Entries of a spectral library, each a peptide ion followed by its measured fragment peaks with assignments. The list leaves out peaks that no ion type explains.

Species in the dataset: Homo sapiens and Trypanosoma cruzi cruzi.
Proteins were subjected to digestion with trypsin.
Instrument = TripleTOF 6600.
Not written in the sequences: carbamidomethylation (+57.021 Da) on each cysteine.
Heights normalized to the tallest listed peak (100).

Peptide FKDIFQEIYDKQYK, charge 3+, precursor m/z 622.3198
[102.057,4%] imm(E)
[120.081,48%] imm(F)
[129.103,89%] y1-H2O
[136.075,11%] imm(Y)
[147.112,7%] y1
[244.129,2%] b4-NH3++
[258.107,3%] int(QE)
[277.154,6%] int(IY)
[310.176,6%] y2
[357.215,2%] int(KDI)
[376.187,5%] int(DIF)
[391.202,11%] b3
[421.212,5%] y3-NH3
[422.712,3%] y6++
[438.239,9%] y3
[479.258,7%] y7++
[504.272,13%] b4
[535.258,7%] y8-NH3++
[566.333,20%] y4
[607.811,3%] y9++
[651.347,5%] b5
[681.347,30%] y5
[737.878,4%] y11++
[761.383,5%] b6-H2O
[779.405,9%] b6
[826.407,5%] y6-H2O
[844.424,100%] y6
[859.453,14%] y13++
[890.442,3%] b7-H2O
[908.450,36%] b7
[957.502,31%] y7
[1021.536,5%] b8
[1068.528,5%] y8-H2O
[1086.557,30%] y8
[1197.594,9%] y9-NH3
[1214.608,12%] y9
[1299.639,3%] b10
[1361.685,11%] y10
[1571.746,5%] y12-H2O
[1589.789,73%] y12
Chance of being right: 99%